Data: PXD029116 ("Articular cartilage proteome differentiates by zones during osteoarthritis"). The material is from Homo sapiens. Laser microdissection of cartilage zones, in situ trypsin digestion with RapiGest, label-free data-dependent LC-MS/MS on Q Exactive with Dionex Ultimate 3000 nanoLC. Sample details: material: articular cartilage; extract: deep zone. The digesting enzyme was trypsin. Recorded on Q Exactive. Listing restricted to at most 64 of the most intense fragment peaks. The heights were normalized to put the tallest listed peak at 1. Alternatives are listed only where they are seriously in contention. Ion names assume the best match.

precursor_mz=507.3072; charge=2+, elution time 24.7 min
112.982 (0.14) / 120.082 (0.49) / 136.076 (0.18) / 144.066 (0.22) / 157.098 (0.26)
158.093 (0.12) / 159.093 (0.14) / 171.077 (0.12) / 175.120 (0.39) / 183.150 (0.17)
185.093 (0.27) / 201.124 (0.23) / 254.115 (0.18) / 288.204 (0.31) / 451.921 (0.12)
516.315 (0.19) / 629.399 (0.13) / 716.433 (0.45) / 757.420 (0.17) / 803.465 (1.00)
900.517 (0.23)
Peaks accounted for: 175.120 y1; 288.204 y2; 516.315 y4; 629.399 y5; 716.433 y6; 803.465 y7; 900.517 y8; 158.093 y1-NH3; 183.150 a2; 157.098 internal PS-CO; 185.093 internal PS; 201.124 internal SL
Peptide matches:
1. LPSSLVELR (prob. 99%)
Modified residues: none
Monoisotopic mass: 1012.5917 Da
Mass error: +8.0 ppm
Matched intensity: 68%
Bond coverage: 7 of 8
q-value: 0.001
Protein's organism: Homo sapiens
Observed mass: 1012.600 Da
Residues the ladder does not order: V6-E7